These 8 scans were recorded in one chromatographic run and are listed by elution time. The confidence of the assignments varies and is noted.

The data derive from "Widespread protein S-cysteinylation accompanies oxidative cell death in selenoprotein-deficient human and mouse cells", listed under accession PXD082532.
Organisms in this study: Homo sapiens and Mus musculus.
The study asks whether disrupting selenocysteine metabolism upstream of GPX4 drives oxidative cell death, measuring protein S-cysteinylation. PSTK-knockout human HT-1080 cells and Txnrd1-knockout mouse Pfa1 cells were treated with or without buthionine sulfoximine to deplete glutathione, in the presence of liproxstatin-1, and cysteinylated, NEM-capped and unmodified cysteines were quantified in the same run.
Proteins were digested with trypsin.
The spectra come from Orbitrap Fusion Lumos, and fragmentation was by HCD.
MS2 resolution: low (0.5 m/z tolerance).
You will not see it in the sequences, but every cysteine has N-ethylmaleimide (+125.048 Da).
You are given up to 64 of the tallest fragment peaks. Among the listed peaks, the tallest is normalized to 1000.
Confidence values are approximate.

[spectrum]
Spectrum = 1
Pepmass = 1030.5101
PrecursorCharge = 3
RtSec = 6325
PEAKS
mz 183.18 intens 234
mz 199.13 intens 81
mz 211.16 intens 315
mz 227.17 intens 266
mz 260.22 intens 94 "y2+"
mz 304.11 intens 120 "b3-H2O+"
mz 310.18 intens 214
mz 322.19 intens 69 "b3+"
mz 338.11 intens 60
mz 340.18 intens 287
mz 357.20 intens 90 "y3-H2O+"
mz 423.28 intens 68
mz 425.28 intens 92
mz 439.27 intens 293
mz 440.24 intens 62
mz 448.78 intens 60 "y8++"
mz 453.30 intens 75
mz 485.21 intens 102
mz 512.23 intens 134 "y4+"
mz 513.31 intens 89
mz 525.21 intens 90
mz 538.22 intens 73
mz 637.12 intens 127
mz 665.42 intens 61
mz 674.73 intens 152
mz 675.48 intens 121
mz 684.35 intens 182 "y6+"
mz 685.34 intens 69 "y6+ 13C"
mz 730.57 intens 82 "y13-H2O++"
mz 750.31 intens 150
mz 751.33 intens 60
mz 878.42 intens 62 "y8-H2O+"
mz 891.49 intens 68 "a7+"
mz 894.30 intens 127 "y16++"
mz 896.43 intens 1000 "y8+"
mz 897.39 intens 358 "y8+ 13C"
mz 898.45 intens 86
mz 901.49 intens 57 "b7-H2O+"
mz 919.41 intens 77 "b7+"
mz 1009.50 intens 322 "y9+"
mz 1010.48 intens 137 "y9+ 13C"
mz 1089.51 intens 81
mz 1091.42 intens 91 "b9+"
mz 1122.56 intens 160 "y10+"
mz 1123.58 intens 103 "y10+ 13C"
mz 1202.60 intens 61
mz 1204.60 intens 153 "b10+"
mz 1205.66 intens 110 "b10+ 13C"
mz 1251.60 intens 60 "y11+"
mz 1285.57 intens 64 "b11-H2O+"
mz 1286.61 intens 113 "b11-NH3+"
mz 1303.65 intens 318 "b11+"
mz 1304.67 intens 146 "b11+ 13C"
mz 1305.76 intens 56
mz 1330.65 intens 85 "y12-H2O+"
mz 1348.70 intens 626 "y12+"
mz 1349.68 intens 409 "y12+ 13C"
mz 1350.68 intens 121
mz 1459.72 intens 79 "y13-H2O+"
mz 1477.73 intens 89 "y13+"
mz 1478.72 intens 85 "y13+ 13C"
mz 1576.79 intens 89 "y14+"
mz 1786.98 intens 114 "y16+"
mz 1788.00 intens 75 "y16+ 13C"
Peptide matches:
- YASICQQN(deam)GIVPIVEPEILPDGDHDLK (confidence 0.95)
Chemical formula: C137H213N33O46S
Error: +0.7 ppm
Cleavages seen: 15 of 26
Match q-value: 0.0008
Neutral mass: 3088.508 Da
Stretches of unproven order: Y1-S3, I4-Q7, N8-G9, P12-I13, P20-D21, G22-D23, H24-D25, L26-K27

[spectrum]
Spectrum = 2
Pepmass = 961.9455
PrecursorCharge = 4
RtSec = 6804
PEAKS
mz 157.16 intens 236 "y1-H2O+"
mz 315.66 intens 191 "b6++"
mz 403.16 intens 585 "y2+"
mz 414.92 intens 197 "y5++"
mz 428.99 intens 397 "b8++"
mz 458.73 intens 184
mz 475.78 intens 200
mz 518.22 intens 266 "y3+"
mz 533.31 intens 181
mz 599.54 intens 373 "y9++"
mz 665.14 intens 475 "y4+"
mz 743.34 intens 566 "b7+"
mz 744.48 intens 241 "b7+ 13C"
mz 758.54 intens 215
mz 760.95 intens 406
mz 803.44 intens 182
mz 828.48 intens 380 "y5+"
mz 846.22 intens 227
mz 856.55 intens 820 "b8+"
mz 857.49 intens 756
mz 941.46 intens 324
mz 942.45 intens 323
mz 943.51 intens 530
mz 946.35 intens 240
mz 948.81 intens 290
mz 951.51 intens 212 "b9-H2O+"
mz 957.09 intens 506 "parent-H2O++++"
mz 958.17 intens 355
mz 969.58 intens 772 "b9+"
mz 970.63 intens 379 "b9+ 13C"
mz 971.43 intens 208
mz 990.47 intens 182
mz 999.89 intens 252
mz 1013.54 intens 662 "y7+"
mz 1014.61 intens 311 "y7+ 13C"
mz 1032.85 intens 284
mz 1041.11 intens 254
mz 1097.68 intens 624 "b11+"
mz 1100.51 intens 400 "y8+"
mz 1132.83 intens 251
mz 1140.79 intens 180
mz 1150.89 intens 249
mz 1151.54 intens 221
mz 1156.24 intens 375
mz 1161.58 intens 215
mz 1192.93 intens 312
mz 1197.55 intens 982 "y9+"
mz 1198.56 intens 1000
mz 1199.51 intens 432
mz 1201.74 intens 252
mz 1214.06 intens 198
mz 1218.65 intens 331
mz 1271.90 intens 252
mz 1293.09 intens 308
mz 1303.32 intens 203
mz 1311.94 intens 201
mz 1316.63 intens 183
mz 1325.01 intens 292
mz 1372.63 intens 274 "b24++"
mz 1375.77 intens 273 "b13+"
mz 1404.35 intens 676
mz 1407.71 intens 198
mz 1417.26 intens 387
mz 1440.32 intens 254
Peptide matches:
- RPYGVGLLIAGYDDM(ox)GPHIFQTCPSANYFDCR selected as M+2 (confidence 0.98)
Chemical formula: C172H248N44O51S3
Cleavages seen: 13 of 31
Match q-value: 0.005
Neutral mass: 3843.753 Da (M+2 peak)
Stretches of unproven order: R1-G6, A10-G11, Y12-D13, D14-C23, A26-N27, C31-R32

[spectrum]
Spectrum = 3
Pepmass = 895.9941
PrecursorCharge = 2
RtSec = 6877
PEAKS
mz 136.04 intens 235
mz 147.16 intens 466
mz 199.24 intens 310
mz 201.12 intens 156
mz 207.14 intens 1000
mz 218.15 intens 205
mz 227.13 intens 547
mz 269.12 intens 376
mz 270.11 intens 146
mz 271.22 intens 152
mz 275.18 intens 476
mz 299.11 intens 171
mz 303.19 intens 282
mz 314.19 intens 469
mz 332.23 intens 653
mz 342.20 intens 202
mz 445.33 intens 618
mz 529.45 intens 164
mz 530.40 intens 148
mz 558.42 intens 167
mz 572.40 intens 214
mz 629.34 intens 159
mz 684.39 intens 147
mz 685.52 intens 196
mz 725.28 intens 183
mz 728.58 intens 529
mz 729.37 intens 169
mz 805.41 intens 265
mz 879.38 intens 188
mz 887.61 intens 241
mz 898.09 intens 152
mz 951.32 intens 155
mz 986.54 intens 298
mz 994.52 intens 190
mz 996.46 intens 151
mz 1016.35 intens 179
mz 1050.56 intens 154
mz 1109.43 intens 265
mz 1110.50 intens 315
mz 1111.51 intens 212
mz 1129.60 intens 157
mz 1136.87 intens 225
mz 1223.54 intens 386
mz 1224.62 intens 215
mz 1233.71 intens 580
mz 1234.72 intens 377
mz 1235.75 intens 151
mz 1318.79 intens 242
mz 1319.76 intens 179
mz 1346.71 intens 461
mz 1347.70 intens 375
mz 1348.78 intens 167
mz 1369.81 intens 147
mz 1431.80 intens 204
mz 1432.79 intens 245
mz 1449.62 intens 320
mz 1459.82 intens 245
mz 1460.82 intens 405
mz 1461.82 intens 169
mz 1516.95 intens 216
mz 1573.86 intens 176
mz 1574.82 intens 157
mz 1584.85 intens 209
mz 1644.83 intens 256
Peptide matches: unidentified
Neutral mass: 1789.974 Da

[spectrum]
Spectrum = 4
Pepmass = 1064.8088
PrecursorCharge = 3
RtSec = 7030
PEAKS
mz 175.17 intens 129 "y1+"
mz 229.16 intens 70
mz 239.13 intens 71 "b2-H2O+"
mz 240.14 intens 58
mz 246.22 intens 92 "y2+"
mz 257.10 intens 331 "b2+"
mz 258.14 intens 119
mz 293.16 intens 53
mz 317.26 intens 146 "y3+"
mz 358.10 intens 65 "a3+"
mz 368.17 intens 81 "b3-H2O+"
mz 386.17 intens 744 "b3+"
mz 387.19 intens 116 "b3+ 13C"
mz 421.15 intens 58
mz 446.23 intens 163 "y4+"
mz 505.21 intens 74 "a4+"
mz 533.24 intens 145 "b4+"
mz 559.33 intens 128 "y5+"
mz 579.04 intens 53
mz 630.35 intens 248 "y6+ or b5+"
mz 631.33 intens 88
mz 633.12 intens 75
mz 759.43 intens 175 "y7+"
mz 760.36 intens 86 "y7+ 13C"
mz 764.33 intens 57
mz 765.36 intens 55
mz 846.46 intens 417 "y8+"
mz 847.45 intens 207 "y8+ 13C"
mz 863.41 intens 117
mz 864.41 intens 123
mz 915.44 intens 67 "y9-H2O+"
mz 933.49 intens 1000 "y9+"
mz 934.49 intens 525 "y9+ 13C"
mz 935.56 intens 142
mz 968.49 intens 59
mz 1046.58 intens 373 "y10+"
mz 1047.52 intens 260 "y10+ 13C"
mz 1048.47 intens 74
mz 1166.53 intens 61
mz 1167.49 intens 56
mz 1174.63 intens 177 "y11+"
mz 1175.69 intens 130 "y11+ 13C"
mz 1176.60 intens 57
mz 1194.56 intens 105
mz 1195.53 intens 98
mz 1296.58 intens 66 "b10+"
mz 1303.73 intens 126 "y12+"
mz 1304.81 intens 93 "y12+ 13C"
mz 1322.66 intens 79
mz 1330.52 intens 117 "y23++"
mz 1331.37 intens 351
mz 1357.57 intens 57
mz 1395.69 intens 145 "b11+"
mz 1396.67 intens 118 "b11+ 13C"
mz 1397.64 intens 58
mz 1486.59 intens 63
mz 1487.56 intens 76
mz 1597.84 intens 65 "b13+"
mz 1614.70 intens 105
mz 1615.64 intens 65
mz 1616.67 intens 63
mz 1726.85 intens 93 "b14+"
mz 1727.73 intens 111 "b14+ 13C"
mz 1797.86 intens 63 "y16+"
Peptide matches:
- (ac)-VDEFPLCGHMVSDEYEQLSSEALEAAR (confidence 0.75)
- none of these (confidence 0.25)
Neutral mass: 3191.405 Da

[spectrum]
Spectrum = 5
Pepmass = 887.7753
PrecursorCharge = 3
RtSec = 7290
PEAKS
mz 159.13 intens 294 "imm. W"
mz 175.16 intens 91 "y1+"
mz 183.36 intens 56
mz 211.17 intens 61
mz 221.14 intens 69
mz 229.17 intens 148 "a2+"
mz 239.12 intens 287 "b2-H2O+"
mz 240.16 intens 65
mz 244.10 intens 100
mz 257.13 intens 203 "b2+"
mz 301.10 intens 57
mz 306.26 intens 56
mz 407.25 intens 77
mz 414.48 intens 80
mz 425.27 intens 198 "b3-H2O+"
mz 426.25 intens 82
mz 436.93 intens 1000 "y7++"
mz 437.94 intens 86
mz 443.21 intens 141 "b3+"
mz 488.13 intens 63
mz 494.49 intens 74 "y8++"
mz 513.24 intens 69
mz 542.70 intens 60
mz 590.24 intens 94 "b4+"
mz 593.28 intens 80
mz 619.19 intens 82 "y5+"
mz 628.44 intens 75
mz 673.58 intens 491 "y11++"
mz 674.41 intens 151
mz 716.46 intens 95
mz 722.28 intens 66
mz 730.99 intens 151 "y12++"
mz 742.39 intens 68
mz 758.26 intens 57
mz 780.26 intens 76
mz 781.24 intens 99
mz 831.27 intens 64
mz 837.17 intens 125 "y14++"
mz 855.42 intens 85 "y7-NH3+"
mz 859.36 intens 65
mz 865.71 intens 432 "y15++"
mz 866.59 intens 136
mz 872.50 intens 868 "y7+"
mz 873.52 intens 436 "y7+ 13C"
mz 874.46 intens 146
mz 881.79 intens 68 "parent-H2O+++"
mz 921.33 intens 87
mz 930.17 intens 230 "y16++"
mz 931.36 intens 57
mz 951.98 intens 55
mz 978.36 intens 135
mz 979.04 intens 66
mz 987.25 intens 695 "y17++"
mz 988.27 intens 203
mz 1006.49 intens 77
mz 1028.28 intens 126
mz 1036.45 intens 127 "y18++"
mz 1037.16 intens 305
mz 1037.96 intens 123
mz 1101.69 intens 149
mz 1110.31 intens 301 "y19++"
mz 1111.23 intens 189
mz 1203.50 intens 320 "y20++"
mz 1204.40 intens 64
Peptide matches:
- (ac)-LTWFVNEGLVDGWDDPRFPTVR (confidence 0.80)
- none of these (confidence 0.20)
Neutral mass: 2660.304 Da

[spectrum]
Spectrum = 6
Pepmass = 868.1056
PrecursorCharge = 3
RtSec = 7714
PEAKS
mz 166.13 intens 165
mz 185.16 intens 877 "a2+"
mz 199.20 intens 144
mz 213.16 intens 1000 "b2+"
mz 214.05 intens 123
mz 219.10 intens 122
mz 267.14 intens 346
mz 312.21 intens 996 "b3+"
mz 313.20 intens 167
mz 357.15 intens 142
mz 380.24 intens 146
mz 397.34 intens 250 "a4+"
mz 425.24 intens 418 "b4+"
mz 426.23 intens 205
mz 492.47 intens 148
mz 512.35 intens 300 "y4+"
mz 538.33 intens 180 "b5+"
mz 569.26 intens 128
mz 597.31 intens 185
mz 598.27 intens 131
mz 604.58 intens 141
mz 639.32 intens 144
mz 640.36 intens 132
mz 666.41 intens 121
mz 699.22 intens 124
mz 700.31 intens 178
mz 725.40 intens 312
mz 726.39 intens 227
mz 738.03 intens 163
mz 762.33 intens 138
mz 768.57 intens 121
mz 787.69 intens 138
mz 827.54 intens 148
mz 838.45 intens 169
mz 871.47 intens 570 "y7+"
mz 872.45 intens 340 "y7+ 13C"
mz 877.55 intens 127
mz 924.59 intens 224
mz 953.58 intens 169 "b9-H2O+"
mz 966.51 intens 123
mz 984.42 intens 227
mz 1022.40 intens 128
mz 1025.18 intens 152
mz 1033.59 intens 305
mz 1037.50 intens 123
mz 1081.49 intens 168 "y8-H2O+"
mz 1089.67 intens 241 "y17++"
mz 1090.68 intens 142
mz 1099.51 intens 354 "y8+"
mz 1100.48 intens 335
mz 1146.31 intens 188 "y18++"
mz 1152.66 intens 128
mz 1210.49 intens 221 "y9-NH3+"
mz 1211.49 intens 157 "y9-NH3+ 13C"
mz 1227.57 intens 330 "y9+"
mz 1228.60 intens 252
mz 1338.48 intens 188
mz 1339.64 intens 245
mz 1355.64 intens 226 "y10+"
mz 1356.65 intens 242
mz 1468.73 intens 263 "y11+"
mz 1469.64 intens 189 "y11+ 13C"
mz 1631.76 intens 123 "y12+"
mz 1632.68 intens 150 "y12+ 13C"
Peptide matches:
- (ac)-GLVLIAFSQYLQQCPFDEHVK (confidence 0.85)
- none of these (confidence 0.15)
Chemical formula: C121H180N28O34S
Error: +0.5 ppm
Cleavages seen: 11 of 20
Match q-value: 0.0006
Neutral mass: 2601.295 Da
Stretches of unproven order: G1-L2, A6-Q9, P15-D17, E18-K21

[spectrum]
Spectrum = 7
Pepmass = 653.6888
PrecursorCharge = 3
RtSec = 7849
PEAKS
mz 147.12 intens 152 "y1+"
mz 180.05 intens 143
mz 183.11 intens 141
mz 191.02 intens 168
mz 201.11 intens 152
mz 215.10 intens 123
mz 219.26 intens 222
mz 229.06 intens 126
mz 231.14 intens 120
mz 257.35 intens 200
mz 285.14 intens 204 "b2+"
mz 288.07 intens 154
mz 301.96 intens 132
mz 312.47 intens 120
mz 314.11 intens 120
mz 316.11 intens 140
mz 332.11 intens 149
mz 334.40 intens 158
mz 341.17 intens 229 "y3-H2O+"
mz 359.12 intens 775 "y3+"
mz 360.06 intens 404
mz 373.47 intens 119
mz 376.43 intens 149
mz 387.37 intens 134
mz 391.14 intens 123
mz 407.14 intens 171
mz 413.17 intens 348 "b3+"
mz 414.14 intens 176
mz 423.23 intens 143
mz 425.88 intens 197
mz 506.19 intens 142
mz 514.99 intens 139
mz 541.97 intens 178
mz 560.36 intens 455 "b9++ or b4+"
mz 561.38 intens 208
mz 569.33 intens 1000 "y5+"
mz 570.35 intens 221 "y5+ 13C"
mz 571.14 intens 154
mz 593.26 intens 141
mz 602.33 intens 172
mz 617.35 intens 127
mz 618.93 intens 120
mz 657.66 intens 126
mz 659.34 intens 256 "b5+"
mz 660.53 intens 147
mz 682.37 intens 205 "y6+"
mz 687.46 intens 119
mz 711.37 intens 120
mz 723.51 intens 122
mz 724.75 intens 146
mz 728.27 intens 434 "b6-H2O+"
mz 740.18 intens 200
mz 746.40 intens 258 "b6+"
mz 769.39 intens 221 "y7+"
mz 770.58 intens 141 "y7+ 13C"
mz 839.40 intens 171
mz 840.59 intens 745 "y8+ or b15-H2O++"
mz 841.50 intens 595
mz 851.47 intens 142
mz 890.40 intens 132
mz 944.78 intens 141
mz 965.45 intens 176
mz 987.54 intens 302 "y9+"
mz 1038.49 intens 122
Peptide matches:
- (ac)-LEQFVSILM(ox)ASIPLPDK (confidence 0.85)
- none of these (confidence 0.15)
Chemical formula: C90H147N19O27S
Error: +0.6 ppm
Cleavages seen: 10 of 16
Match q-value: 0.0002
Neutral mass: 1958.045 Da
Stretches of unproven order: L1-E2, F4-V5, M9-A10, P13-L14, P15-D16

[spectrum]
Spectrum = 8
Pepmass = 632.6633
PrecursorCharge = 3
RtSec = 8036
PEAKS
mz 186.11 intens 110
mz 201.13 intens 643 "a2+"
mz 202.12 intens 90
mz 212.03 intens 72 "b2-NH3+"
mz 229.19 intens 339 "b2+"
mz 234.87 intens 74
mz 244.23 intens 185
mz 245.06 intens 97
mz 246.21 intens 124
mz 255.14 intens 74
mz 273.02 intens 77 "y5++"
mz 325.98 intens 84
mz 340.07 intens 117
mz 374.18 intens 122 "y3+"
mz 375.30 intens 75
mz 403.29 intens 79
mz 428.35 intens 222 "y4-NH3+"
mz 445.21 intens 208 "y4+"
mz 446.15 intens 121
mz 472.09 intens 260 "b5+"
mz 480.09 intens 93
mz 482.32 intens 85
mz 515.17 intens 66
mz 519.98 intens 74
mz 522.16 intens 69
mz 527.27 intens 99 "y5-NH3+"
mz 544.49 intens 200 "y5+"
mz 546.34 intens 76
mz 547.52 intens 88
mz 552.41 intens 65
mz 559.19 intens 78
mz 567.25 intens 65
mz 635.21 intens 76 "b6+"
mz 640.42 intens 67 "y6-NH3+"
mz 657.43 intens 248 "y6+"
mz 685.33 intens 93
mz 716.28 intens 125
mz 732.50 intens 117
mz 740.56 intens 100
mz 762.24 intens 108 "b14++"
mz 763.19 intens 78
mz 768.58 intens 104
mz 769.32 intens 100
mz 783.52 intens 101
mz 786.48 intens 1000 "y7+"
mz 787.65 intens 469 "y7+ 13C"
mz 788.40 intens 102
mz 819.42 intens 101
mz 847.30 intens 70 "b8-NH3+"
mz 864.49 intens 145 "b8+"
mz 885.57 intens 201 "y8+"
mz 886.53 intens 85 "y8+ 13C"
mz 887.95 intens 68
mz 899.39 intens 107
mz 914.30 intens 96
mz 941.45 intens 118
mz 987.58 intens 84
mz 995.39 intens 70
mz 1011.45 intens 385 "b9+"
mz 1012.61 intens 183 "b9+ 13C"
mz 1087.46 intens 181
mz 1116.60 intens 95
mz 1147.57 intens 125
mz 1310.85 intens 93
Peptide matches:
- N(deam)LATAYDNFVELVANLK (confidence 0.95)
Chemical formula: C86H134N20O28
Error: +0.2 ppm
Cleavages seen: 10 of 16
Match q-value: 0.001
Neutral mass: 1894.968 Da
Stretches of unproven order: N1-L2, A3-A5, D7-N8, N15-K17